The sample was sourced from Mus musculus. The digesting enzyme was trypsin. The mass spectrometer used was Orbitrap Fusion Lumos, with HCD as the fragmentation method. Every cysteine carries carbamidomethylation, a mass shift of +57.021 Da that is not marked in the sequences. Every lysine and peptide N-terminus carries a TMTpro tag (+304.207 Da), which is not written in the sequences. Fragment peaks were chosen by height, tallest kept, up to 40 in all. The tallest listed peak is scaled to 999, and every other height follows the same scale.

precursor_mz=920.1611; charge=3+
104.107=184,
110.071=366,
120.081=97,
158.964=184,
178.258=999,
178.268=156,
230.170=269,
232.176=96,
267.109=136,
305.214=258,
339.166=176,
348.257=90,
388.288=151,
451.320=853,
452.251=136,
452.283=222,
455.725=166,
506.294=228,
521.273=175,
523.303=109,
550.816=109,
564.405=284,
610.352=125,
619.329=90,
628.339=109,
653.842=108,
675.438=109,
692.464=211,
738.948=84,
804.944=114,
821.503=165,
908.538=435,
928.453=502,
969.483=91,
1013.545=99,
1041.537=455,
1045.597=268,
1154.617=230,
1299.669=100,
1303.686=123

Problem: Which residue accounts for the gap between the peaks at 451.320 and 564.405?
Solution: The separation is 113.085, consistent with leucine or isoleucine (L/I) at residue mass 113.084.

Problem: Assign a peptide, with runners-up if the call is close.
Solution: FGTCTGILTSLEEHSEQLK
Confidence: 0.99

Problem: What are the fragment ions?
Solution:
- 110.07: immonium H
- 120.08: immonium F
- 267.11: internal EH
- 305.21: cleaved tag
- 451.32: y1
- 452.28: b1
- 523.30: y6++
- 564.41: y2
- 610.35: b3
- 675.44: y3-NH3
- 692.46: y3
- 821.50: y4
- 908.54: y5
- 928.45: b6
- 969.48: b15++
- 1013.55: a7
- 1041.54: b7
- 1045.60: y6
- 1154.62: b8
- 1303.69: y8

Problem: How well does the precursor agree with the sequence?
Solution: Computed m/z 920.1574, giving +4.0 ppm error.

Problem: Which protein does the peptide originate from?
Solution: D-glutamate cyclase, mitochondrial (Dglucy, Q8BH86), residues 94 to 112.

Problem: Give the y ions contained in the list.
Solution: y1, y2, y3, y4, y5, y6 and y8.